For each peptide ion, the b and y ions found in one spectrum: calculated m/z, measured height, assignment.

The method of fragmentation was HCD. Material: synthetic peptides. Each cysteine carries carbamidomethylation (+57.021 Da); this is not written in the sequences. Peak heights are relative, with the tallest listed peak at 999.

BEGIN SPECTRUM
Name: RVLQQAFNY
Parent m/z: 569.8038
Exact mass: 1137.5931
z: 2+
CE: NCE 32
• 182.081 / 270 (y1)
• 249.163 / 130 (b4²⁺)
• 256.177 / 50 (b2)
• 296.124 / 260 (y2)
• 313.193 / 260 (b5²⁺)
• 348.711 / 170 (b6²⁺)
• 369.261 / 190 (b3)
• 422.245 / 20 (b7²⁺)
• 443.193 / 30 (y3)
• 479.267 / 10 (b8²⁺)
• 497.319 / 420 (b4)
• 625.378 / 619 (b5)
• 696.415 / 999 (b6)
• 843.484 / 589 (b7)
• 957.526 / 300 (b8)
END SPECTRUM

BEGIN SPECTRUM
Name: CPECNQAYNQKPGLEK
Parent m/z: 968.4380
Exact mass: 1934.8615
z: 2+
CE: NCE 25
• 387.133 / 294 (b3)
• 543.314 / 999 (y5)
• 661.207 / 103 (b5)
• 671.409 / 206 (y6)
• 789.265 / 118 (b6)
• 839.896 / 162 (y14²⁺)
• 860.303 / 118 (b7)
• 895.385 / 206 (b15²⁺)
• 913.510 / 176 (y8)
• 1023.366 / 132 (b8)
• 1076.573 / 191 (y9)
• 1137.409 / 88 (b9)
• 1147.611 / 88 (y10)
• 1265.467 / 88 (b10)
• 1393.562 / 191 (b11)
• 1549.743 / 73 (y13)
END SPECTRUM

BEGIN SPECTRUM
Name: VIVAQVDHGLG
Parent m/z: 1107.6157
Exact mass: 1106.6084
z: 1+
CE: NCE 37
• 213.160 / 999 (b2)
• 312.228 / 619 (b3)
• 383.204 / 509 (y4)
• 383.265 / 260 (b4)
• 498.231 / 210 (y5)
• 511.324 / 200 (b5)
• 597.299 / 100 (y6)
• 725.419 / 60 (b7)
• 796.395 / 70 (y8)
• 919.500 / 140 (b9)
END SPECTRUM

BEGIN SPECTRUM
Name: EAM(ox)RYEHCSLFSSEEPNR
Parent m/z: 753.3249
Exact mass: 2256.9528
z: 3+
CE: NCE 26
• 386.215 / 250 (y3)
• 467.198 / 125 (b7²⁺)
• 515.257 / 250 (y4)
• 547.213 / 375 (b8²⁺)
• 590.729 / 500 (b9²⁺)
• 644.300 / 250 (y5)
• 647.271 / 749 (b10²⁺)
• 720.805 / 500 (b11²⁺)
• 731.332 / 375 (y6)
• 731.823 / 125 (y12²⁺)
• 764.321 / 250 (b12²⁺)
• 796.329 / 125 (b6)
• 818.364 / 874 (y7)
• 872.359 / 250 (b14²⁺)
• 933.388 / 125 (b7)
• 936.880 / 250 (b15²⁺)
• 965.432 / 999 (y8)
• 1078.516 / 250 (y9)
• 1165.548 / 250 (y10)
END SPECTRUM

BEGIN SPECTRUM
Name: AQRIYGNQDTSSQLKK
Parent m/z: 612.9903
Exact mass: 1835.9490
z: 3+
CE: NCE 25
• 147.113 / 250 (y1)
• 396.235 / 749 (y7²⁺)
• 402.212 / 250 (b7²⁺)
• 466.241 / 500 (b8²⁺)
• 469.288 / 500 (b4)
• 517.777 / 250 (y9²⁺)
• 523.754 / 500 (b9²⁺)
• 574.278 / 250 (b10²⁺)
• 603.382 / 250 (y5)
• 632.352 / 749 (b5)
• 689.373 / 250 (b6)
• 690.414 / 749 (y6)
• 791.462 / 999 (y7)
• 803.416 / 749 (b7)
• 906.489 / 999 (y8)
END SPECTRUM

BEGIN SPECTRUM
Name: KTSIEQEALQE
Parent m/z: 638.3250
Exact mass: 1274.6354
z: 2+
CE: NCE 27
• 148.060 / 310 (y1)
• 230.150 / 30 (b2)
• 276.119 / 649 (y2)
• 317.182 / 20 (b3)
• 344.187 / 20 (b6²⁺)
• 389.203 / 120 (y3)
• 408.709 / 180 (b7²⁺)
• 430.266 / 110 (b4)
• 444.227 / 330 (b8²⁺)
• 460.240 / 40 (y4)
• 500.769 / 120 (b9²⁺)
• 559.309 / 120 (b5)
• 564.798 / 70 (b10²⁺)
• 589.283 / 30 (y5)
• 687.367 / 110 (b6)
• 717.341 / 30 (y6)
• 816.410 / 310 (b7)
• 846.384 / 10 (y7)
• 887.447 / 999 (b8)
• 1000.531 / 989 (b9)
• 1128.589 / 170 (b10)
END SPECTRUM

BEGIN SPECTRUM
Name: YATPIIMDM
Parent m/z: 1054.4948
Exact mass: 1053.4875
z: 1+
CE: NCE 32
• 150.058 / 71 (y1)
• 235.108 / 999 (b2)
• 265.085 / 820 (y2)
• 336.155 / 987 (b3)
• 396.126 / 380 (y3)
• 433.208 / 274 (b4)
• 509.210 / 321 (y4)
• 546.292 / 928 (b5)
• 659.376 / 274 (b6)
• 719.347 / 820 (y6)
• 790.417 / 48 (b7)
• 820.394 / 95 (y7)
END SPECTRUM

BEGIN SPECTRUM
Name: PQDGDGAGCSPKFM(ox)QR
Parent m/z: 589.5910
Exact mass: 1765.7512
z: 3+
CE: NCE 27
• 175.119 / 20 (y1)
• 226.119 / 290 (b2)
• 341.146 / 100 (b3)
• 398.167 / 10 (b4)
• 411.718 / 80 (y6²⁺)
• 450.213 / 20 (y3)
• 455.234 / 30 (y7²⁺)
• 513.194 / 70 (b5)
• 535.250 / 20 (y8²⁺)
• 563.760 / 90 (y9²⁺)
• 597.281 / 40 (y4)
• 599.279 / 40 (y10²⁺)
• 627.790 / 260 (y11²⁺)
• 641.253 / 10 (b7)
• 685.303 / 50 (y12²⁺)
• 713.814 / 270 (y13²⁺)
• 771.327 / 999 (y14²⁺)
• 822.429 / 80 (y6)
• 835.357 / 270 (y15²⁺)
• 858.305 / 10 (b9)
• 909.461 / 30 (y7)
• 945.337 / 10 (b10)
• 1126.513 / 20 (y9)
END SPECTRUM

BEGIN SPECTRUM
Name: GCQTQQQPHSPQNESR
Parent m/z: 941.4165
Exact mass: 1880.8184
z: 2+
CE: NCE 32
• 175.119 / 70 (y1)
• 262.151 / 140 (y2)
• 346.118 / 70 (b3)
• 447.166 / 130 (b4)
• 505.237 / 70 (y4)
• 575.224 / 110 (b5)
• 703.283 / 90 (b6)
• 730.348 / 609 (y6)
• 817.380 / 240 (y7)
• 831.341 / 80 (b7)
• 832.890 / 60 (y14²⁺)
• 954.439 / 120 (y8)
• 1051.492 / 999 (y9)
• 1065.453 / 70 (b9)
• 1152.485 / 170 (b10)
• 1179.550 / 130 (y10)
• 1307.609 / 100 (y11)
END SPECTRUM

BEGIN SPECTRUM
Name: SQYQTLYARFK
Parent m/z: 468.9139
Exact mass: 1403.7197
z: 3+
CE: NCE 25
• 147.113 / 10 (y1)
• 216.098 / 340 (b2)
• 294.181 / 10 (y2)
• 342.695 / 60 (y5²⁺)
• 379.161 / 20 (b3)
• 399.237 / 20 (y6²⁺)
• 449.761 / 70 (y7²⁺)
• 513.790 / 110 (y8²⁺)
• 521.319 / 80 (y4)
• 595.322 / 999 (y9²⁺)
• 608.267 / 30 (b5)
• 659.351 / 40 (y10²⁺)
• 684.383 / 190 (y5)
• 797.467 / 40 (y6)
• 898.515 / 110 (y7)
END SPECTRUM

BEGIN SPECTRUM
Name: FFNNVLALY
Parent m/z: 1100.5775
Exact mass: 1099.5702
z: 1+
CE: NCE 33
• 182.081 / 30 (y1)
• 295.144 / 310 (b2)
• 409.187 / 360 (b3)
• 523.230 / 679 (b4)
• 622.298 / 999 (b5)
• 735.382 / 220 (b6)
• 806.420 / 240 (b7)
• 919.504 / 60 (b8)
END SPECTRUM

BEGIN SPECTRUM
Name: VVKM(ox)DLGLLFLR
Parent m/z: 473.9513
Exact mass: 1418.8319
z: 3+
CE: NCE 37
• 175.119 / 509 (y1)
• 199.144 / 90 (b2)
• 218.139 / 20 (y3²⁺)
• 274.681 / 20 (y4²⁺)
• 288.203 / 280 (y2)
• 295.154 / 50 (b5²⁺)
• 327.239 / 20 (b3)
• 435.271 / 999 (y3)
• 548.355 / 899 (y4)
• 589.301 / 130 (b5)
• 611.355 / 40 (y10²⁺)
• 661.440 / 150 (y5)
• 702.385 / 10 (b6)
• 718.461 / 500 (y6)
• 759.407 / 80 (b7)
• 831.545 / 90 (y7)
• 872.491 / 30 (b8)
• 946.572 / 80 (y8)
• 1093.607 / 20 (y9)
END SPECTRUM

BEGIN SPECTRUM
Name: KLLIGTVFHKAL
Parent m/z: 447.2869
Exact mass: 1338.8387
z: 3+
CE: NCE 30
• 132.102 / 543 (y1)
• 203.139 / 196 (y2)
• 234.650 / 217 (y4²⁺)
• 242.186 / 174 (b2)
• 308.184 / 717 (y5²⁺)
• 331.234 / 782 (y3)
• 355.270 / 326 (b3)
• 357.719 / 196 (y6²⁺)
• 408.242 / 65 (y7²⁺)
• 436.753 / 348 (y8²⁺)
• 468.293 / 999 (y4)
• 468.354 / 109 (b4)
• 493.295 / 543 (y9²⁺)
• 525.376 / 282 (b5)
• 549.837 / 348 (y10²⁺)
• 569.361 / 174 (b10²⁺)
• 604.879 / 130 (b11²⁺)
• 606.379 / 196 (y11²⁺)
• 615.361 / 934 (y5)
• 626.424 / 565 (b6)
• 714.430 / 239 (y6)
• 725.492 / 261 (b7)
• 815.477 / 109 (y7)
• 872.499 / 760 (y8)
• 985.583 / 348 (y9)
• 1009.619 / 87 (b9)
• 1098.667 / 43 (y10)
END SPECTRUM